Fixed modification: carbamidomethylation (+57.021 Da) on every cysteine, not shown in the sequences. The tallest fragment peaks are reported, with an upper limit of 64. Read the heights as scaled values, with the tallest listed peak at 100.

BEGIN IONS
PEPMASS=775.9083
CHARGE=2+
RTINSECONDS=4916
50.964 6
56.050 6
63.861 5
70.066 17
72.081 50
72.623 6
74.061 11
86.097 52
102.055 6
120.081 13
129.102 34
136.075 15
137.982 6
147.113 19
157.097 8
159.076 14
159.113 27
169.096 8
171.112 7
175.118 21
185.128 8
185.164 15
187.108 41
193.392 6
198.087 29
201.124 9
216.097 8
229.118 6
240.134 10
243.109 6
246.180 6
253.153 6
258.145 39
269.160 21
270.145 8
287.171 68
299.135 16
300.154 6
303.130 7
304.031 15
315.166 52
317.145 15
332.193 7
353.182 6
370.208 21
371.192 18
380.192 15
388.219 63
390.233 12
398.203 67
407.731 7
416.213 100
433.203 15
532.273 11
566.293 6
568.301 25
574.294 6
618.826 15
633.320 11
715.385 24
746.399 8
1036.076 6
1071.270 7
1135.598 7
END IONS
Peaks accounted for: 70.066 [imm. P], 72.081 [imm. V], 74.061 [imm. T], 86.097 [imm. L/I], 102.055 [imm. E], 120.081 [imm. F], 129.102 [y1-H2O], 147.113 [y1], 157.097 [internal-GV], 159.076 [b2], 159.113 [internal-SV-CO], 169.096 [internal-PA], 187.108 [internal-SV], 198.087 [b3-H2O], 201.124 [internal-VT], 216.097 [b3], 240.134 [internal-TGV-H2O], 246.180 [y2], 258.145 [internal-TGV], 270.145 [internal-TPA], 287.171 [a4], 300.154 [internal-LEG], 315.166 [b4], 371.192 [internal-TPAT], 388.219 [a5], 390.233 [y4], 398.203 [b5-H2O], 416.213 [b5], 566.293 [b7-H2O], 568.301 [y11^2+], 618.826 [y12^2+], 1135.598 [y11]
Peptide call: GTGVTPATSFLEGSVK
Confidence: leaning
Observed mass: 1549.802 Da

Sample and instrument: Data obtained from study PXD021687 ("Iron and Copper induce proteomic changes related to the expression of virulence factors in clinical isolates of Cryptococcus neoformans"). This sample is of Cryptococcus neoformans VNI origin. The sample: strain: clinical isolate 2807 (VNI); material: cytoplasmic protein extract of yeast cells; medium: minimal medium. Proteolysis: trypsin. Source instrument: Q Exactive HF.